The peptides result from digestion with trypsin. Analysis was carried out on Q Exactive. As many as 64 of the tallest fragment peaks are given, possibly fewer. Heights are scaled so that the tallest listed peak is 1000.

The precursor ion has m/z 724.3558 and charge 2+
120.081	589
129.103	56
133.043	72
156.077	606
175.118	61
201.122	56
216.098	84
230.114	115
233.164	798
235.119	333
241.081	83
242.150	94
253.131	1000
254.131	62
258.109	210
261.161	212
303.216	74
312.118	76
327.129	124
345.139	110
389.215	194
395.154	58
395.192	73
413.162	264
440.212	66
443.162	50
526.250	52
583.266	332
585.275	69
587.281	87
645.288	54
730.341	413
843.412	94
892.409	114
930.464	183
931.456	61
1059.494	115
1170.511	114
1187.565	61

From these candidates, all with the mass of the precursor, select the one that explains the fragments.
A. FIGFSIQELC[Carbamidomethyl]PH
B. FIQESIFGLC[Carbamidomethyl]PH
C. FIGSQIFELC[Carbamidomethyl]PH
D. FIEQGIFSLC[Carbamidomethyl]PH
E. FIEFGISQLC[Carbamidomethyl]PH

Final answer: B, FIQESIFGLC[Carbamidomethyl]PH.

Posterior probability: 99%
Interpreted peaks: {"156.077": "y1", "253.131": "y2", "413.162": "y3", "526.250": "y4", "583.266": "y5", "730.341": "y6", "843.412": "y7", "930.464": "y8", "1059.494": "y9", "1187.565": "y10", "261.161": "b2", "389.215": "b3", "235.119": "y2-18", "395.154": "y3-18", "1170.511": "y10-17", "585.275": "y10-18^2+", "587.281": "b5-18", "233.164": "a2", "201.122": "internal SI", "230.114": "internal QE-28", "242.150": "internal IQ", "258.109": "internal QE", "327.129": "internal QES-18", "345.139": "internal QES", "120.081": "immonium F", "133.043": "immonium C(cam)"}